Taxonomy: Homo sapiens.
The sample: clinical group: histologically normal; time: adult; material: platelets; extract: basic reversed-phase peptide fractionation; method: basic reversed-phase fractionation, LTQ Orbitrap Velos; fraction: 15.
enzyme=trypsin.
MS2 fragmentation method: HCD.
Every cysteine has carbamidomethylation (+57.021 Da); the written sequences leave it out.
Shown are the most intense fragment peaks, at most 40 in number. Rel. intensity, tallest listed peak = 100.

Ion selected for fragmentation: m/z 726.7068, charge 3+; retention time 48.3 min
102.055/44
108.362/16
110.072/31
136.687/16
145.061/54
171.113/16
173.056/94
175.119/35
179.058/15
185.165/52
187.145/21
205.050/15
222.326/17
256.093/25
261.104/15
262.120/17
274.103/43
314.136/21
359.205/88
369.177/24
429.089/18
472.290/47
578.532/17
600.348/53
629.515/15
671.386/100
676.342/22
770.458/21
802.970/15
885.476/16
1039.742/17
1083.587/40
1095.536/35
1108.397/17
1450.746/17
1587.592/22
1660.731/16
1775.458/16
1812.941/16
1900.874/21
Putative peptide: (+43.01)-ETIELVHTEPTDVAQLPSR
Probability: 0.99
Modifications: carbamylation on the N-terminus
Molecular formula: C93H152N26O34
Intensity explained: 67%
Backbone bonds with an ion: 11 of 18
Protein match: Twinfilin-2 (TWF2, Q6IBS0)
Observed mass: 2177.099 Da
Stretches of unproven order: I3-V6, H7-E9, P10-T11, P17-S18
Peak labels:
imm. E: 102.055
imm. H: 110.072
a1: 145.061
int. VA: 171.113
b1: 173.056
y1: 175.119
b2-H2O: 256.093
b2: 274.103
int. PTD: 314.136
y3: 359.205
b3-H2O: 369.177
y4: 472.290
y5: 600.348
y6: 671.386
y7: 770.458
y8: 885.476
y10: 1083.587
b9: 1095.536
y13: 1450.746